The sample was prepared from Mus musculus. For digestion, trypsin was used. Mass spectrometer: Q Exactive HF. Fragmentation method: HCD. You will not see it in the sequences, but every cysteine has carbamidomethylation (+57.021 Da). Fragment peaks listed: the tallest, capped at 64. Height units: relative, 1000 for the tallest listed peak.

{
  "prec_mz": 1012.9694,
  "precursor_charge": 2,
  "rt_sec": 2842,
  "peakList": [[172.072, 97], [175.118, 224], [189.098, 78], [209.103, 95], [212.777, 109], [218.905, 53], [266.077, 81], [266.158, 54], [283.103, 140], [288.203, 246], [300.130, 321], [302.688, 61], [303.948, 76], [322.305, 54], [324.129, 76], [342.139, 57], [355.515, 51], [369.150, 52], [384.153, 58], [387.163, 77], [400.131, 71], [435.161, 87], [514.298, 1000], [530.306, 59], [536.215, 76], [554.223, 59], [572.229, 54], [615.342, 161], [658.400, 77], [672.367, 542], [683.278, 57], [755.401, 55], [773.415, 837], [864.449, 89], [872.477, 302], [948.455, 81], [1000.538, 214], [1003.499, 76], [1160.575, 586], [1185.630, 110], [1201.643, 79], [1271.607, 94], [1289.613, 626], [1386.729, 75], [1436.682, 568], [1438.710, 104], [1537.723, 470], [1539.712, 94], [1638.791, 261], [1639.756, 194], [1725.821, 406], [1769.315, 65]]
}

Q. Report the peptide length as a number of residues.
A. A total of 18 residues.

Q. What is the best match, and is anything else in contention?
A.
  NGQSTTFECQVTGTPEIR (confident, 99%)

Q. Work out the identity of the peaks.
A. 172.072 is b2, 175.118 is y1, 283.103 is b3-NH3, 288.203 is y2, 300.130 is b3, 369.150 is b4-H2O, 387.163 is b4, 514.298 is y4, 572.229 is b6-NH3, 615.342 is y5, 672.367 is y6, 755.401 is y7-H2O, 773.415 is y7, 872.477 is y8, 1000.538 is y9, 1160.575 is y10, 1271.607 is y11-H2O, 1289.613 is y11, 1436.682 is y12, 1537.723 is y13, 1638.791 is y14, 1725.821 is y15

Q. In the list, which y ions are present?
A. y1, y2, y4, y5, y6, y7, y8, y9, y10, y11, y12, y13, y14 and y15.